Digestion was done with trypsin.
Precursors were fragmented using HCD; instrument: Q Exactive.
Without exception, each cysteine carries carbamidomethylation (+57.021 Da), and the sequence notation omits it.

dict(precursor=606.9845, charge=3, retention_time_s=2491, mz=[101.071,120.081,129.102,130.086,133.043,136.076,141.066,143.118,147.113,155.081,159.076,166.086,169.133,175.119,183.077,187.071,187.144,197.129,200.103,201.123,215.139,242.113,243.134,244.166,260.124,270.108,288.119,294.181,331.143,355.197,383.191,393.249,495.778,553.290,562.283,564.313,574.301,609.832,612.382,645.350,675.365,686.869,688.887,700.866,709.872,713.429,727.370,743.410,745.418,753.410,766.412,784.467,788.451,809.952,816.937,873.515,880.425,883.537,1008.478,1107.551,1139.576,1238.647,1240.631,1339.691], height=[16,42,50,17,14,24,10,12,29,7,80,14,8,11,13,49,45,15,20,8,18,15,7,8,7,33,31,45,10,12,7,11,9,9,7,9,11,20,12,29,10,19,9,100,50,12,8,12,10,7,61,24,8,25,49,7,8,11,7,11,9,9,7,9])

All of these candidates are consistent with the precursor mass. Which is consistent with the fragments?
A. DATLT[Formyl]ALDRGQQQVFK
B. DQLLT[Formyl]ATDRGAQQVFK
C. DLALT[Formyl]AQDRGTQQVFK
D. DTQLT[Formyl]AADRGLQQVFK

Candidate A: DATLT[Formyl]ALDRGQQQVFK. Compare the matched b and y ions: 13 for A, 4 for B, 4 for C and 4 for D.

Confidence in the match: 0.90
Annotated peaks: y12-H2O++ at 700.866; a2 at 159.076; y13++ at 766.412; y12++ at 709.872; y1-H2O at 129.102; b2 at 187.071; y14++ at 816.937; y2 at 294.181; int(TL-CO) at 187.144; imm F at 120.081; b3-H2O at 270.108; b3 at 288.119; y11++ at 645.350; y1 at 147.113; y10++ at 609.832; int(TL) at 215.139; y1-NH3 at 130.086; imm Q at 101.071; y3++ at 197.129; y3 at 393.249; y8++ at 495.778; y9++ at 553.290; b4-H2O at 383.191; a3 at 260.124; int(LT[Formyl]) at 243.134